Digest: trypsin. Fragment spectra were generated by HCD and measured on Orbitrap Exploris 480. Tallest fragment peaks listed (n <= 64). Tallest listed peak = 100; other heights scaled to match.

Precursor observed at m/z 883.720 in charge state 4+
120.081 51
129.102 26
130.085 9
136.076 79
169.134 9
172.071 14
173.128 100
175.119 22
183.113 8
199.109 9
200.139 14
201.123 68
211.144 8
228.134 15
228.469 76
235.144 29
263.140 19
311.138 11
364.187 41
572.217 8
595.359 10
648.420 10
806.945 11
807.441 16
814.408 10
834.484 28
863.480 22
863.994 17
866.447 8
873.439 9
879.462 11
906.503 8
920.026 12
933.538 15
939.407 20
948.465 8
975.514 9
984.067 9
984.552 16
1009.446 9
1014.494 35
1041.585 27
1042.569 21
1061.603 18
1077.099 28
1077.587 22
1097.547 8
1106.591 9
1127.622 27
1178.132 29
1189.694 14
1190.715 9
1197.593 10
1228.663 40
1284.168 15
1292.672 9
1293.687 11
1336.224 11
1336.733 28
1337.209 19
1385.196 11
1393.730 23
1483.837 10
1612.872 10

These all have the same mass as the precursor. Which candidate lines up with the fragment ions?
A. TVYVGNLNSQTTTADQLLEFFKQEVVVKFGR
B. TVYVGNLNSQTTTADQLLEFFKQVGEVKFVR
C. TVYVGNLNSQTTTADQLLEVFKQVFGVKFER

B - TVYVGNLNSQTTTADQLLEFFKQVGEVKFVR. Matching the b and y ions to the spectrum gives 21 for A, 23 for B and 17 for C.

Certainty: 99%
What each peak is: {"175.119": "y1+", "648.420": "y5+", "834.484": "y7+", "933.538": "y8+", "1061.603": "y9+", "1189.694": "y10+", "595.359": "y10++", "1483.837": "y12+", "1612.872": "y13+", "806.945": "y13++", "863.480": "y14++", "920.026": "y15++", "984.067": "y16++", "1041.585": "y17++", "1077.099": "y18++", "1127.622": "y19++", "1178.132": "y20++", "1228.663": "y21++", "1292.672": "y22++", "1336.224": "y23++", "201.123": "b2+", "364.187": "b3+", "948.465": "b9+", "1284.168": "y22-NH3++", "183.113": "b2-H2O+", "173.128": "a2+", "879.462": "parent-NH3++++", "172.071": "internal GN", "200.139": "internal NL-CO", "228.134": "internal NL", "235.144": "internal VY-CO", "263.140": "internal VY", "120.081": "imm(F)", "136.076": "imm(Y)", "807.441": "y13++ M+1", "1336.733": "y23++ M+1"}